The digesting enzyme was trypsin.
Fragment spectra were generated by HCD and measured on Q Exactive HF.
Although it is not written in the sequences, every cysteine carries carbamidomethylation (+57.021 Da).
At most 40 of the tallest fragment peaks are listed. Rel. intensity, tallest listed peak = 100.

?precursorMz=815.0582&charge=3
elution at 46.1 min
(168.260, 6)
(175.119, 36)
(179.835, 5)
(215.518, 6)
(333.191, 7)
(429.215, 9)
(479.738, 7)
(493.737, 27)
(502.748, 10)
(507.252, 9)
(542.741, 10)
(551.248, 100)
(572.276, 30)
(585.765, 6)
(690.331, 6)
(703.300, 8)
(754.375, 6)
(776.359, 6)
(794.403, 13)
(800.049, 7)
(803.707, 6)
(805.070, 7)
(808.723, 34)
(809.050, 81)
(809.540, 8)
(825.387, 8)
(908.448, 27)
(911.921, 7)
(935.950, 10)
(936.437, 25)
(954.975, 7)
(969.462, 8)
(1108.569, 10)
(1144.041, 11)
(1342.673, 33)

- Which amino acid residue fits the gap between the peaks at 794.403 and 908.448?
  Here the gap is 114.045, a match for asparagine (N) with its residue mass of 114.043.

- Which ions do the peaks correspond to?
  175.119 = y(1) | 333.191 = y(3) | 429.215 = b(8)^2+ | 493.737 = b(9)^2+ | 502.748 = y(10)-17^2+ | 507.252 = y(5) | 542.741 = b(10)-17^2+ | 551.248 = b(10)^2+ | 572.276 = b(6) | 585.765 = b(11)-18^2+ | 690.331 = y(7)-17 | 703.300 = b(13)-17^2+ | 794.403 = y(8) | 809.050 = precursor-18^3+ | 825.387 = b(15)^2+ | 908.448 = y(9) | 936.437 = y(17)^2+ | 1108.569 = y(11) | 1144.041 = y(22)^2+ | 1342.673 = y(13)

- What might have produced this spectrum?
  RGVSGDREEN(deam)SFSLNSSISSSAR, 0.95

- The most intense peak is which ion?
  The peak at m/z 551.248 belongs to b(10)^2+, i.e. the first 10 residues (RGVSGDREEN), charge 2+.